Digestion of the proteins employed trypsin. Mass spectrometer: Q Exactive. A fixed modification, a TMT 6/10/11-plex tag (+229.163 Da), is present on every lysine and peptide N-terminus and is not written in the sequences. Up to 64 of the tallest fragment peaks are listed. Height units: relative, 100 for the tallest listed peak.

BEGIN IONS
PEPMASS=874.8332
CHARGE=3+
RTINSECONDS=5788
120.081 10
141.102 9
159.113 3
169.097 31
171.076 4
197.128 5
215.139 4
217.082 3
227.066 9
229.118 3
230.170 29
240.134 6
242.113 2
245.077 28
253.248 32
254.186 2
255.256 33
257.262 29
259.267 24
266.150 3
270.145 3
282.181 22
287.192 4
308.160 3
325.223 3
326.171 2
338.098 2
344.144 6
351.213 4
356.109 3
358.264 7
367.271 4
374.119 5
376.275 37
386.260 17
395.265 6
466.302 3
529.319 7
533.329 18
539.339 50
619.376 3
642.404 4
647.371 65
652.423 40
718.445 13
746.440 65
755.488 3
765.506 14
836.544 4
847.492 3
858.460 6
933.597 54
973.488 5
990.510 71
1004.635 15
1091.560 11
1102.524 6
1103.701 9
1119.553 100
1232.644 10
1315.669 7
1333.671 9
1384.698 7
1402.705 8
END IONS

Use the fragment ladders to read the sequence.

Given a precursor m/z of 874.8332 and a charge of 3+, the neutral mass equals 2621.478 Da.

Stepping through the y ions from the C-terminus, beginning from water plus a proton (19.018):
y1 376.275: +357.257 = K(+229.16)
y2 539.339: +163.064 = Y
y3 652.423: +113.084 = L/I
y4 765.506: +113.083 = L/I
y5 836.544: +71.038 = A
y6 933.597: +97.053 = P
y7 1004.635: +71.038 = A
y8 1103.701: +99.066 = V
Last y -> MH+ (whole peptide): 1518.78 = a gap of unknown composition

b series, reading in from the N-terminus, initial value a proton (1.007):
b1 287.192: +286.185 = G with the terminal +229.16
b2 386.260: +99.068 = V
b3 533.329: +147.069 = F
b4 647.371: +114.042 = N
b5 746.440: +99.069 = V
b7 990.510: +244.070 = a gap that fits D + E, or M(+15.99) + P (order open)
b8 1119.553: +129.043 = E
b9 1232.644: +113.091 = L/I

The complement of y 1103.701 lies 287.15 from b 1232.644: a gap that fits M + R (order open)

Partial sequence: GVFNV<gap 244.070>EL<gap 287.15>VAPALLYK. Each L may be isoleucine.

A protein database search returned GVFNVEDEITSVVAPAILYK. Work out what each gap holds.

244.070 Da is ED, whose residues add up to 244.070.
287.15 Da is TSV, whose residues add up to 287.148.
Calculated mass 2621.472 Da; observed 2621.478 Da.

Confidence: 99%
Fragment assignments: 1119.55 b8, 990.51 b7, 746.44 b5, 647.37 b4, 933.60 y6, 539.34 y2, 652.42 y3, 376.28 y1, 169.10 internal-AP, 230.17 intact tag, 245.08 internal-ED, 282.18 internal-PAI, 533.33 b3, 386.26 b2, 1004.64 y7, 765.51 y4, 718.45 a5, 1091.56 a8, 1232.64 b9, 120.08 F immonium, 141.10 internal-AP-CO, 1103.70 y8, 227.07 internal-ED-H2O, 1402.71 b11-H2O, 1315.67 b10-H2O, 358.26 a2, 240.13 internal-APA, 395.27 internal-PAIL, 1102.52 b8-NH3, 858.46 b6-NH3, 344.14 internal-VED, 374.12 internal-EDE, 197.13 internal-IT-H2O, 973.49 b7-NH3, 836.54 y5, 215.14 internal-IT, 287.19 b1, 356.11 internal-EDE-H2O, 229.12 internal-VE, 619.38 a4, 217.08 internal-ED-CO